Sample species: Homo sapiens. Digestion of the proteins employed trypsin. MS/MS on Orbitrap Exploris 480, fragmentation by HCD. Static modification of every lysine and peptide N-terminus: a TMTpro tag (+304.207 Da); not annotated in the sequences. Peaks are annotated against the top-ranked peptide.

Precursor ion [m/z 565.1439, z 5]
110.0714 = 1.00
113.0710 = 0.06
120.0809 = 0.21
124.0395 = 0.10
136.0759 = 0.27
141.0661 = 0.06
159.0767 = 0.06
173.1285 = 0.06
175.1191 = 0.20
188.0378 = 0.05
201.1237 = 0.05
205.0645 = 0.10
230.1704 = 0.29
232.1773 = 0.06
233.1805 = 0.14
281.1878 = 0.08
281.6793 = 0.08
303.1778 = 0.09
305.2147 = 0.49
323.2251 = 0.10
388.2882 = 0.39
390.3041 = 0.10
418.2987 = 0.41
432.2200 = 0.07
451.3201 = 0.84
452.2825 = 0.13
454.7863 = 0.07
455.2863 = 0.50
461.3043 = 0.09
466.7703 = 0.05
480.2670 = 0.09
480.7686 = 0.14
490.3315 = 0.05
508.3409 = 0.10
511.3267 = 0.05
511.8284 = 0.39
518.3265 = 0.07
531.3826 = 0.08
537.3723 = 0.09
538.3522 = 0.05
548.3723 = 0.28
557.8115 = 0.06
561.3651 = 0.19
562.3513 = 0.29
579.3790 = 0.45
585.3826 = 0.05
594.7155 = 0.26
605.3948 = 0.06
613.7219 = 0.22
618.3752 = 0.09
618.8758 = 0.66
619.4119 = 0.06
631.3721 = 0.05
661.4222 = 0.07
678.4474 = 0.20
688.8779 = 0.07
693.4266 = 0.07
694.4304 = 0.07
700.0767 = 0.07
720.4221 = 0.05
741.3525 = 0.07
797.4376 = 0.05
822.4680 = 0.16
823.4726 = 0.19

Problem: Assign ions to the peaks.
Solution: y1 451.3201; y2 579.3790; y3 678.4474; b3^2 455.2863; b4^2 511.8284; b5^2 561.3651; b6^2 618.8758; b8^3 594.7155; b9^3 613.7219; y2-NH3 562.3513; y2-NH3^2 281.6793; y3-NH3 661.4222; whole tag 305.2147

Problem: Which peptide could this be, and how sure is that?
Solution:
1. KGDIVDIKGM(ox)GTVQK (confidence 99%)

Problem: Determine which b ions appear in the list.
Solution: b3, b4, b5, b6, b8 and b9.

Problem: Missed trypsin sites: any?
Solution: The sequence shows 2: after K1 and K8.

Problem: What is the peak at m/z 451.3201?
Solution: The annotation at m/z 451.3201 is y1, which stands for the last residue (K), charge 1+.

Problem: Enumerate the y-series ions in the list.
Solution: y1, y2 and y3.